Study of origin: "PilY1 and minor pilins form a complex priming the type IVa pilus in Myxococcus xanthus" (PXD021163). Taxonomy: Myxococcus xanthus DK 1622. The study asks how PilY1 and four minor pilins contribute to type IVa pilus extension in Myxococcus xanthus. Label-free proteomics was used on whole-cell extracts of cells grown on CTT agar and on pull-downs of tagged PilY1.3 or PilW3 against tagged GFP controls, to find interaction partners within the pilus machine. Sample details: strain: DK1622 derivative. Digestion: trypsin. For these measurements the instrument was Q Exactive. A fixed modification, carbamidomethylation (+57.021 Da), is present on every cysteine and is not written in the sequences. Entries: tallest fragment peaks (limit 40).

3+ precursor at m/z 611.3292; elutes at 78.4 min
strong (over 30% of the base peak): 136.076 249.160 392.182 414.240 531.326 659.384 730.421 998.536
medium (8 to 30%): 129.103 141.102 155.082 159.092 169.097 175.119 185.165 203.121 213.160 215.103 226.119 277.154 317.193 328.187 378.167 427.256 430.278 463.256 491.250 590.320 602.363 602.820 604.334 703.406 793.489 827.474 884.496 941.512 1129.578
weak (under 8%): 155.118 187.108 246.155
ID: LYDVIVMGGGPAGATLAAR
Estimated confidence: 99%
Mods: none | Explained intensity: 92% | Protein match: Tryptophan halogenase (MXAN_1285, Q1DCT1) | Location: 28-46 | Order not fixed by the main ion series: L1-Y2
Labelled peaks:
659.38	y7
392.18	b3
136.08	Y immonium
531.33	y5
998.54	y12
730.42	y8
414.24	y9 2+
249.16	a2
827.47	y9
491.25	b4
602.36	y6
328.19	DVI internal
175.12	y1
317.19	y3
430.28	y4
463.26	a4
1129.58	y13
213.16	VI internal
277.15	b2
378.17	YDV internal
604.33	b5
185.17	VI-CO internal
169.10	PA internal
427.26	DVIV internal
215.10	DV internal
141.10	PA-CO internal
703.41	b6
884.50	y10
155.08	GP internal
226.12	GPA internal
941.51	y11
187.11	DV-CO internal
246.16	y2